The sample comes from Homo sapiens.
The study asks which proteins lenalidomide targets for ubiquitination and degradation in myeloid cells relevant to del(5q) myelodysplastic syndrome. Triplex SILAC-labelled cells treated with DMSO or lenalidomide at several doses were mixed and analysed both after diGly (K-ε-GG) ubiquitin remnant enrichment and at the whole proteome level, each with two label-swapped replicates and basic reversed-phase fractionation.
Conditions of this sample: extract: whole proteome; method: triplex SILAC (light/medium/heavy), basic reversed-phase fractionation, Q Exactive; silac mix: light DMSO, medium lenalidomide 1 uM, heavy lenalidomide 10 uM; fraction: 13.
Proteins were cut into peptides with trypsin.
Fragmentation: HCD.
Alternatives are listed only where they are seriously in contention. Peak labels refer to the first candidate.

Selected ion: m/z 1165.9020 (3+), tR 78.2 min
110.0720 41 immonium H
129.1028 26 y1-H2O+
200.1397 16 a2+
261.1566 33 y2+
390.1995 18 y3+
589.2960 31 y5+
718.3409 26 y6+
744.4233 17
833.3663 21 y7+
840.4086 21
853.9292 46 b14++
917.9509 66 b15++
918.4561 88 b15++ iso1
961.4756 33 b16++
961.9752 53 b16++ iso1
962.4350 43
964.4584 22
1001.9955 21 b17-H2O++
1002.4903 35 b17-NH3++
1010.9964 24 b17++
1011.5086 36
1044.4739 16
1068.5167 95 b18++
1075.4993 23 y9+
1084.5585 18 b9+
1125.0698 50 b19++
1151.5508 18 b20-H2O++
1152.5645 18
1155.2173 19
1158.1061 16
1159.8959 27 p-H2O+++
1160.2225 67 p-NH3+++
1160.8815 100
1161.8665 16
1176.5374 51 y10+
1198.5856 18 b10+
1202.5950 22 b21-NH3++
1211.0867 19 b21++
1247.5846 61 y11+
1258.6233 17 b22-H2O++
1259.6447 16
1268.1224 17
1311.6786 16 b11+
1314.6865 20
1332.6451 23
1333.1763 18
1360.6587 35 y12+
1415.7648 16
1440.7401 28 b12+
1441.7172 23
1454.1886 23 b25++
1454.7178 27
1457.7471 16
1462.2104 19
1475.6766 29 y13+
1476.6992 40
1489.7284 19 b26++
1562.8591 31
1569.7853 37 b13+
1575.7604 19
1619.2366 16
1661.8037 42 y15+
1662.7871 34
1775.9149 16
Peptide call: NISEIRELENIEEHQSVDIATLEDEAQENK - secure
Formula: C145H235N41O59; Theoretical neutral mass: 3494.6649 Da; Explained intensity: 66%; Cleavages seen: 19 of 29; Taxon: Homo sapiens; Measured neutral mass: 3494.684 Da